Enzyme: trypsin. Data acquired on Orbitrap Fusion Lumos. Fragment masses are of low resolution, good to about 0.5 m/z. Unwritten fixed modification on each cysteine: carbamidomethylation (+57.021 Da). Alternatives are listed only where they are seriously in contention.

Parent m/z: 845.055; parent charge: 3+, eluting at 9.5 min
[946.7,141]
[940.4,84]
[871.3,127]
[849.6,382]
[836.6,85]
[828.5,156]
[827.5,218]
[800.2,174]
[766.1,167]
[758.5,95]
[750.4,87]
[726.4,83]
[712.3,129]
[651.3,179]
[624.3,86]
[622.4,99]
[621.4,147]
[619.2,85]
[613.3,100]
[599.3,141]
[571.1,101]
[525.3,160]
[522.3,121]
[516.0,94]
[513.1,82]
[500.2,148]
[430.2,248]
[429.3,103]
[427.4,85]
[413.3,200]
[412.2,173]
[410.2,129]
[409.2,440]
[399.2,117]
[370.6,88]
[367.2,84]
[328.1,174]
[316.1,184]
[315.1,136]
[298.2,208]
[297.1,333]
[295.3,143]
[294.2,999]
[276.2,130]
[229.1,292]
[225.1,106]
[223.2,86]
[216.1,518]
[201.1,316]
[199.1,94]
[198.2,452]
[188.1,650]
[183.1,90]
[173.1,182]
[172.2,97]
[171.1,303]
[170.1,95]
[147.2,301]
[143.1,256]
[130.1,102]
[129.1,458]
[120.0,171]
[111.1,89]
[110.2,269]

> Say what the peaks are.
y1 +K at 147.2, y2 +F at 294.2, y3 +D at 409.2, y4 +I at 522.3, y5 +E at 651.3, y16^2 at 946.7, b2 +NT at 216.1, b3 +V at 315.1, b4 +D at 430.2, y1-18 at 129.1, b2-18 at 198.2, b3-18 at 297.1, b4-18 at 412.2, b6-18 at 624.3, b7-17 at 726.4, a2 at 188.1, imm H at 110.2, imm F at 120.0, y3 isotope at 410.2

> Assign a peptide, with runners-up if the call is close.
NTVDLVTTCHIHSSSDDEIDFK 0.99